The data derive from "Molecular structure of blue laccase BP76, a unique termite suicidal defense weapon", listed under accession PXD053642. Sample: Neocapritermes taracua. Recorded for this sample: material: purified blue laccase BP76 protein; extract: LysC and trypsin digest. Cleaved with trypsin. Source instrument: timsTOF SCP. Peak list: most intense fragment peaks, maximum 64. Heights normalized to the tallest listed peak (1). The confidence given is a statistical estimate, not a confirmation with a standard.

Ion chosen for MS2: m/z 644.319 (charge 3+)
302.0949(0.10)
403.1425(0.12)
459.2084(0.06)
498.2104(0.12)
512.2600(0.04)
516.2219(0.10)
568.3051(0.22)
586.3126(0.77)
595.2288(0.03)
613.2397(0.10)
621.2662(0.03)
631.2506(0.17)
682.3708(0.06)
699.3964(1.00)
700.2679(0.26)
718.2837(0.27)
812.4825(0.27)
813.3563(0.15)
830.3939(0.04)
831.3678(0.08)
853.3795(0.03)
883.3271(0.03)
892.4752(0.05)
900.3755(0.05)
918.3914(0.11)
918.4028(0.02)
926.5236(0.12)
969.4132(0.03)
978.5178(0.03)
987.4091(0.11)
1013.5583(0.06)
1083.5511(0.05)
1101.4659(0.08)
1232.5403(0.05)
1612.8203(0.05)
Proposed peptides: {"N(-nh3)GETLDSISSNLLETNLK": 0.35}
Neutral mass: 1929.935 Da
Ions assigned: b5 (498.2104), y5-18 (586.3126), b6-18 (595.2288), b6 (613.2397), y6-18 (699.3964), b7 (700.2679), y7-18 (812.4825), b8 (813.3563), b9 (900.3755), y8-18 (926.5236), b10-18 (969.4132), b10 (987.4091), y9-18 (1013.5583), b11 (1101.4659)